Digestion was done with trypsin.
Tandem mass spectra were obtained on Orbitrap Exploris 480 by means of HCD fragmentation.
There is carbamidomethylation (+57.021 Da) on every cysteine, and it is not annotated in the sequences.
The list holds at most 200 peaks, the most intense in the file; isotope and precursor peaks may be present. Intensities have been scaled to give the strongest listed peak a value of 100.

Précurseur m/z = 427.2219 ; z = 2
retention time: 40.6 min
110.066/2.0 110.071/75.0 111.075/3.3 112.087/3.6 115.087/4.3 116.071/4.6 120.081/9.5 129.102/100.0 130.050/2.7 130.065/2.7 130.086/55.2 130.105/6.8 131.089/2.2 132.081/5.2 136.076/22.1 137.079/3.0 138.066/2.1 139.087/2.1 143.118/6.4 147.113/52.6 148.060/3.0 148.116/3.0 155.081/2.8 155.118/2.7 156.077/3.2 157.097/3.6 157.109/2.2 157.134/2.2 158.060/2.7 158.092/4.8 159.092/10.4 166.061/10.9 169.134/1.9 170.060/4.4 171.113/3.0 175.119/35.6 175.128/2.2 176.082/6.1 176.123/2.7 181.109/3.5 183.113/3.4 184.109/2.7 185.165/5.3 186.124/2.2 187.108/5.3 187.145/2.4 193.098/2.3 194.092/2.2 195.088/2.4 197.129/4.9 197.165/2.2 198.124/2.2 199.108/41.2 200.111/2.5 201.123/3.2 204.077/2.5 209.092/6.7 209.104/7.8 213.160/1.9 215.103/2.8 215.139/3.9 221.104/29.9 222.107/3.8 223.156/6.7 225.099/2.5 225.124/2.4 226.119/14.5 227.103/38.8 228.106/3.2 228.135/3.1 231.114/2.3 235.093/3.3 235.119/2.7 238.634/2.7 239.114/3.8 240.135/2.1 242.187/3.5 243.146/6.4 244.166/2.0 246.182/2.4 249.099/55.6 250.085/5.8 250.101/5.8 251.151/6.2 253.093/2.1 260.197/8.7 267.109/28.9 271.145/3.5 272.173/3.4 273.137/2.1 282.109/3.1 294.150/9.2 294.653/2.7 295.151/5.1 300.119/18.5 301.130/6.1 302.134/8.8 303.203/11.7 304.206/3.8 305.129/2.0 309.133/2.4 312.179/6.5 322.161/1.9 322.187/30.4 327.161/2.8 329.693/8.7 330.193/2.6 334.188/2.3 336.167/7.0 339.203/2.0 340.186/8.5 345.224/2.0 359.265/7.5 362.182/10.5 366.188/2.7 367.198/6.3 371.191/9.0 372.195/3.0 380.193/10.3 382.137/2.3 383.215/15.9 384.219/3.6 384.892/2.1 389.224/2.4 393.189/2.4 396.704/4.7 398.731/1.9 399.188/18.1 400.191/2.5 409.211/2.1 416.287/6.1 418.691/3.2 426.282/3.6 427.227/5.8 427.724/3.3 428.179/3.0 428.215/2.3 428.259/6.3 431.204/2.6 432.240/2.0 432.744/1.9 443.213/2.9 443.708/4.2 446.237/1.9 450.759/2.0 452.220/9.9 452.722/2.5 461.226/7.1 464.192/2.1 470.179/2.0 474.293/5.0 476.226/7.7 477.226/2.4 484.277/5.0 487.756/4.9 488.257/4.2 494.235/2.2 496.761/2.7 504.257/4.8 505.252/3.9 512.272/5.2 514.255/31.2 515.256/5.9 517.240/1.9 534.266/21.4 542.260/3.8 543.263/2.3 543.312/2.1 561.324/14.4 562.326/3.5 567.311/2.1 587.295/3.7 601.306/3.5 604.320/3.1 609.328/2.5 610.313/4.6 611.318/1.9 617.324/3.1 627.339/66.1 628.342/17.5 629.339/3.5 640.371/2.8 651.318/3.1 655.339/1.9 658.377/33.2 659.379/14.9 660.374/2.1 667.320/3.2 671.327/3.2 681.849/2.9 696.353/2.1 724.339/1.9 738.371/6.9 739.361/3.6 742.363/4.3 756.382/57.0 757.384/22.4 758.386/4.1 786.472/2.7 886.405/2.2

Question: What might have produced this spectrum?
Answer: PELMAHR (0.99)

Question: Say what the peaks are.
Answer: 110.07 imm(H), 111.08 imm(H) 13C, 112.09 imm(R-17), 157.11 y1-18, 158.09 y1-17, 175.12 y1, 176.12 y1 13C, 199.11 a2, 200.11 a2 13C, 209.09 b2-18, 227.10 b2, 228.11 b2 13C, 312.18 y2, 340.19 b3, 366.19 y3-17, 383.22 y3, 384.22 y3 13C, 514.26 y4, 515.26 y4 13C, 542.26 b5, 543.26 b5 13C, 610.31 y5-17, 611.32 y5-17 13C, 627.34 y5, 628.34 y5 13C, 629.34 y5 13C2, 738.37 y6-18, 739.36 y6-17, 756.38 y6, 757.38 y6 13C, 758.39 y6 13C2

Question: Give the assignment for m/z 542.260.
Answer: What appears at m/z 542.260 is b5, namely the first 5 residues (PELMA), charge 1+.

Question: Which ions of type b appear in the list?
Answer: b2, b3 and b5.

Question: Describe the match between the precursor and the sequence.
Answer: Using the theoretical m/z of 427.2211, one obtains an error of +1.9 ppm.